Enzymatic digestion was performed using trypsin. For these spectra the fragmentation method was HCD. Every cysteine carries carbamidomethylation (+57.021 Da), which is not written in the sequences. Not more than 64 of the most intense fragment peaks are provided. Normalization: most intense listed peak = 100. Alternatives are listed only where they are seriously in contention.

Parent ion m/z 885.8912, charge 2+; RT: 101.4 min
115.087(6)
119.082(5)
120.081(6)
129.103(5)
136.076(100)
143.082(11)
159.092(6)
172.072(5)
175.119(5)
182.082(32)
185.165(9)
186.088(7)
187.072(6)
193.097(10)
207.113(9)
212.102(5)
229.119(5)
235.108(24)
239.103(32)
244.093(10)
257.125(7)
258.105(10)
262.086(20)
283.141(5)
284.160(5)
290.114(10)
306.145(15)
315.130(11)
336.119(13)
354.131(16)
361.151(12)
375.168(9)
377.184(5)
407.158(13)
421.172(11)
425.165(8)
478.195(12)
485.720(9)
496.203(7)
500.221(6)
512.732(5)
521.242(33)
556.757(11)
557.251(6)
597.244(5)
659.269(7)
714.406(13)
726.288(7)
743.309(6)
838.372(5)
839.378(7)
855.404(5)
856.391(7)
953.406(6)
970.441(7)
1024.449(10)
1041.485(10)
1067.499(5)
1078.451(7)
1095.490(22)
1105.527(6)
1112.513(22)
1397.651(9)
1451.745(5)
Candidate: WAGNANELNAAYAADGY (99%)
Modifications: none | Formula: C78H107N21O27 | Calculated mass: 1769.7645 Da | Precursor error: +1.9 ppm | Explained intensity: 68% | Backbone bonds with an ion: 11 of 16 | Measured neutral mass: 1769.768 Da | Order taken from the database: W1-A5, N6-E7
What each peak is: 182.082 = y1; 239.103 = y2; 354.131 = y3; 425.165 = y4; 496.203 = y5; 659.269 = y6; 500.221 = b5; 743.309 = b7; 856.391 = b8; 970.441 = b9; 1041.485 = b10; 1112.513 = b11; 336.119 = y3-18; 407.158 = y4-18; 478.195 = y5-18; 597.244 = b6-17; 726.288 = b7-17; 838.372 = b8-18; 839.378 = b8-17; 953.406 = b9-17; 1024.449 = b10-17; 1095.490 = b11-17; 115.087 = internal-AA-28; 143.082 = internal-AA; 172.072 = internal-GN; 186.088 = internal-NA; 187.072 = internal-AD; 207.113 = internal-AY-28; 235.108 = internal-AY; 244.093 = internal-NE; 257.125 = internal-NAA; 306.145 = internal-AAY; 315.130 = internal-ANE; 377.184 = internal-AAYA; 421.172 = internal-YAAD; 136.076 = Imm-Y; 159.092 = Imm-W